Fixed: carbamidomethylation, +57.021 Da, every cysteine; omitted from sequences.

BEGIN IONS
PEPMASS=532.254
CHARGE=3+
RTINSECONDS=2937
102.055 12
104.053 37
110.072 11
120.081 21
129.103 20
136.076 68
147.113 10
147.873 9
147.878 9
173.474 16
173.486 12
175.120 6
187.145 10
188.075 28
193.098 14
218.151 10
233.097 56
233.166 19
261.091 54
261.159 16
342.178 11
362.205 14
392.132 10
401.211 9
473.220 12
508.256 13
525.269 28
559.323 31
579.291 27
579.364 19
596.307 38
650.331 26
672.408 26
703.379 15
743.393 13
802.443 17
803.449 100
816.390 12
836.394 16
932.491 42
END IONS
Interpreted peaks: imm(E) = 102.06; imm(H) = 110.07; y1-H2O = 129.10; imm(Y) = 136.08; y1 = 147.11; y2 = 261.16; y3 = 362.21; y8^2 = 473.22; b5 = 508.26; y4 = 525.27; b6 = 579.29; y5 = 596.31; b7 = 650.33; y7 = 816.39; b9 = 836.39
Rank 1: AIHADAAEGYAYTNK
Confidence: 99%
PTMs: none
Share of listed intensity explained: 35%
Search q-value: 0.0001
Protein: NADP-dependent malic enzyme-related protein (DVU_0414, Q72F04)
Position in protein: 49-63
Species: Nitratidesulfovibrio vulgaris
Precursor neutral mass: 1593.740 Da

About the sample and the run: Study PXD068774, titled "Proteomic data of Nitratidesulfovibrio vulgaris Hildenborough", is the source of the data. The sample originates from Nitratidesulfovibrio vulgaris str. Hildenborough. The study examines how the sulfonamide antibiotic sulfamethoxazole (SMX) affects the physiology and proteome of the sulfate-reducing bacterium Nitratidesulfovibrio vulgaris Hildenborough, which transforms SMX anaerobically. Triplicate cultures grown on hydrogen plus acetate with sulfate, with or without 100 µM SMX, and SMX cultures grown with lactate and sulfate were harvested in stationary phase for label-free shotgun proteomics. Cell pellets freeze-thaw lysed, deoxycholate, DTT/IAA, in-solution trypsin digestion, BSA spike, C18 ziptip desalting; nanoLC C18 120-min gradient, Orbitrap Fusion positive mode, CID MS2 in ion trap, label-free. Protease: trypsin. Instrument used: Orbitrap Fusion. Fragmentation used: HCD.